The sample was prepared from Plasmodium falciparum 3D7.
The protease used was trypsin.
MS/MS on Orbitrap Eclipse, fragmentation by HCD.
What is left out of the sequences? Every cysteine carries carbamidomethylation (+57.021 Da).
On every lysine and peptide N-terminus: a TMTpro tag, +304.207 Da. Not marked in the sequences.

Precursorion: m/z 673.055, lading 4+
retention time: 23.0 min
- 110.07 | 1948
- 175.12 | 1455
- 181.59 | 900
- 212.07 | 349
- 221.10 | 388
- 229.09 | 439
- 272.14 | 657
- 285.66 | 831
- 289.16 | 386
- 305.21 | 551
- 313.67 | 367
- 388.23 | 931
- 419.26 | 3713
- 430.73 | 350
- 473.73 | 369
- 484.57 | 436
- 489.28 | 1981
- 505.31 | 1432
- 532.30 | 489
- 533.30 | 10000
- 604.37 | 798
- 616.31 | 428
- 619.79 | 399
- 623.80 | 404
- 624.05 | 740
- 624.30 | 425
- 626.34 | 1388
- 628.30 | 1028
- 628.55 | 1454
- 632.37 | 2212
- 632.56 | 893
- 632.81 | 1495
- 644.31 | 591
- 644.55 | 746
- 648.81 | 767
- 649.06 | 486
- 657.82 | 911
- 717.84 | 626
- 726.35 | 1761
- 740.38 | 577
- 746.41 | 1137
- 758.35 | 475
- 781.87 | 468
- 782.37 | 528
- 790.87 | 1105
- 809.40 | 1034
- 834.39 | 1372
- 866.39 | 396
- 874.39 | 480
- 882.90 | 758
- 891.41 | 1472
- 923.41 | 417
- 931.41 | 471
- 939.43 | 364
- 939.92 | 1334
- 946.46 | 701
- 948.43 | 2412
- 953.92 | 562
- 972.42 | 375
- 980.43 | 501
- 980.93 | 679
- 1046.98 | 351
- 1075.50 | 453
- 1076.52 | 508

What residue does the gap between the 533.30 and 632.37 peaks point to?
The interval measures 99.07 and matches valine (V), residue mass 99.07.

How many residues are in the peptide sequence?
Peptide length = 19 residues.

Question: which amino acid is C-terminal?
R = arginine.

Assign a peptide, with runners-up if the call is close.
NNVNNSEHM[Oxidation]REHS[Phospho]NHTVNR [99%]

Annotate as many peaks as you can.
y1 at 175.12, y2 at 289.16, y3 at 388.23, y4 at 489.28, y5 at 626.34, y5++ at 313.67, y6 at 740.38, b1 at 419.26, b2 at 533.30, b3 at 632.37, b4 at 746.41, b7 at 1076.52, y2-NH3 at 272.14, y7-H3PO4 at 809.40, y8-H3PO4 at 946.46, y8-H3PO4++ at 473.73, y9-H3PO4 at 1075.50, y10-H3PO4++ at 616.31, y12-H3PO4++ at 758.35, y14-H3PO4++ at 866.39, y15-H3PO4++ at 923.41, y16-H3PO4++ at 980.43, a2 at 505.31, a3 at 604.37, internal NN at 229.09, imm H at 110.07, whole tag at 305.21, y16-H3PO4++ isotope at 980.93

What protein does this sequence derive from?
Uncharacterized protein MAL13P1.336 (MAL13P1.336, Q8ID39), residues 326 to 344.

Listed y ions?
y1, y2, y3, y4, y5 and y6.

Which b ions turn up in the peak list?
b1, b2, b3, b4 and b7.